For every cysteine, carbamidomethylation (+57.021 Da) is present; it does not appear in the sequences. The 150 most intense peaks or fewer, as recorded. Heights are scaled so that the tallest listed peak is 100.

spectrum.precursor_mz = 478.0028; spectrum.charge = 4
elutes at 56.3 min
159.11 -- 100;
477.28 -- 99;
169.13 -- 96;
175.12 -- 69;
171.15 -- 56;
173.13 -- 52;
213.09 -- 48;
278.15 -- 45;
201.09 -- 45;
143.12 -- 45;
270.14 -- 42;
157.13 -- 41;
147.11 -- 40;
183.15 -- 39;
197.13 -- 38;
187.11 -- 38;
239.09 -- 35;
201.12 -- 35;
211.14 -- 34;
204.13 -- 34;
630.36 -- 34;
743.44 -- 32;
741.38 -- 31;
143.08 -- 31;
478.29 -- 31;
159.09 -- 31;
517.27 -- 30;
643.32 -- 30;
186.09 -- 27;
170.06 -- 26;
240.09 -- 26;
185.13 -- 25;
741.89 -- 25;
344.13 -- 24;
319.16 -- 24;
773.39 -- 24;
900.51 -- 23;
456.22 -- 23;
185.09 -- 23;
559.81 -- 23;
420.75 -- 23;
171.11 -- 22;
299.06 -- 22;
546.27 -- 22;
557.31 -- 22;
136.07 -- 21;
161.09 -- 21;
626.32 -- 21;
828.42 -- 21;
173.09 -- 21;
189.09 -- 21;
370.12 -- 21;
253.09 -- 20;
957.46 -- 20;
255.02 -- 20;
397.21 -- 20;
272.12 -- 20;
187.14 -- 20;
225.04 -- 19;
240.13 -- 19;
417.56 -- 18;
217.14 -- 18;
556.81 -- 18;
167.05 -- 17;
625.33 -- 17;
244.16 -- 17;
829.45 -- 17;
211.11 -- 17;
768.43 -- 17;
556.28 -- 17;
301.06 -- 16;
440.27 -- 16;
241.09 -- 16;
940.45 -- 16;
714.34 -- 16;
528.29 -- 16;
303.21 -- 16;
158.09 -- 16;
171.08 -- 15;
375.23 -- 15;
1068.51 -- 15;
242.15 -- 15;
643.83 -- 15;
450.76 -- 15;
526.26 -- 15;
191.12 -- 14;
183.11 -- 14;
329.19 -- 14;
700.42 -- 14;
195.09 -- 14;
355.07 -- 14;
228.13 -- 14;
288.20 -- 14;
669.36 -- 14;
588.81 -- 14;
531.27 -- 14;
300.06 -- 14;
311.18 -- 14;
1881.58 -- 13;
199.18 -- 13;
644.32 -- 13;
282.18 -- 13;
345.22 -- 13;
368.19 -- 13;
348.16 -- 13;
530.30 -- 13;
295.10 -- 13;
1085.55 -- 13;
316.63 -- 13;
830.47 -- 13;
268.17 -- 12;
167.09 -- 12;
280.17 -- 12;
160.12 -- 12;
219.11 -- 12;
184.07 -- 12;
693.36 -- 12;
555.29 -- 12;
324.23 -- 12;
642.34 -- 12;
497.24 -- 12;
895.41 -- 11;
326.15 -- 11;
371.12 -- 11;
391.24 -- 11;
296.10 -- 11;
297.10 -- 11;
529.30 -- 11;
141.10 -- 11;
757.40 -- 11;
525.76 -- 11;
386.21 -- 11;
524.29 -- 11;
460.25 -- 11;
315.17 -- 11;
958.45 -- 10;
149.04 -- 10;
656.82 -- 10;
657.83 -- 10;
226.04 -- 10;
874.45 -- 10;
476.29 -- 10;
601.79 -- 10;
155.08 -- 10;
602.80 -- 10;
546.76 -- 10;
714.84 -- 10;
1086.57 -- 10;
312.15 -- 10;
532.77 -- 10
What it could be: {"LSVQPVAEKEWNHIMK": "99%"}
Formula: C86H137N23O24S
Intensity explained: 14%
Backbone bonds with an ion: 11 of 15
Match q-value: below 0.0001
Protein: EVE domain-containing protein (NITMOv2_4415, A0A0K2GIL6)
Taxon: Nitrospira moscoviensis
Residues whose order the peaks leave open: L1-S2, V3-Q4, P5-V6, A7-E8
Matched peaks: y1 147.11, y2 278.15, y3 391.24, y4 528.29, y5 642.34, y6 828.42, y7 957.46, y8 1085.55, y10^2+ 643.32, y12^2+ 741.38, b2 201.12, b2-H2O 183.11, b3-H2O 282.18, b11-H2O^2+ 625.33, a2 173.13, immonium W 159.09, y4 13C 529.30, y10^2+ 13C 643.83, y12^2+ 13C 741.89

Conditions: This one is from Nitrospira moscoviensis. The sample: run type: fraction series; strain: M-1; genome: NZ_CP011801.1; material: cells; medium: NOB mineral salts medium with nitrite; setting: membrane bioreactor, steady state; extract: soluble protein fraction, high pH reversed-phase fractionated; fraction: high pH fraction 6. Cleavage enzyme: trypsin. Data were collected on Q Exactive.